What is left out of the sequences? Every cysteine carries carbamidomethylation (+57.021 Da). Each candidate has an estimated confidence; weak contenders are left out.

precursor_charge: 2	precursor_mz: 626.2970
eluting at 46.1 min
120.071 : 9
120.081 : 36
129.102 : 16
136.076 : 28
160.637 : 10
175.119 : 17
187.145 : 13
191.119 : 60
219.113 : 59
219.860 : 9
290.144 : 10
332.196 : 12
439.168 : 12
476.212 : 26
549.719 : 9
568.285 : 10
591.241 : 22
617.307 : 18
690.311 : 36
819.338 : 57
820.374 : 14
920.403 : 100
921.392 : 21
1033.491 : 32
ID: AFLTEVDGEDR (confident)
Mods: none | Calculated mass: 1250.5779 Da | Share of listed intensity explained: 73% | Backbone bonds with an ion: 8 of 10 | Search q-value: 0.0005
Peaks accounted for:
120.081: imm F
175.119: y1
191.119: a2
219.113: b2
290.144: y2
332.196: b3
476.212: y4
591.241: y5
690.311: y6
819.338: y7
920.403: y8
1033.491: y9

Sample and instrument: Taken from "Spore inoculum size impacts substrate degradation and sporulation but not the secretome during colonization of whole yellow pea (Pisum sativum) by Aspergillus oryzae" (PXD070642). Organisms in this study: Lathyrus oleraceus and Aspergillus oryzae RIB40. The sample: material: aqueous extract of colonized pea; time: 7 days; medium: whole yellow pea (solid-state fermentation). The digest was prepared with trypsin. Recorded on Orbitrap Exploris 480.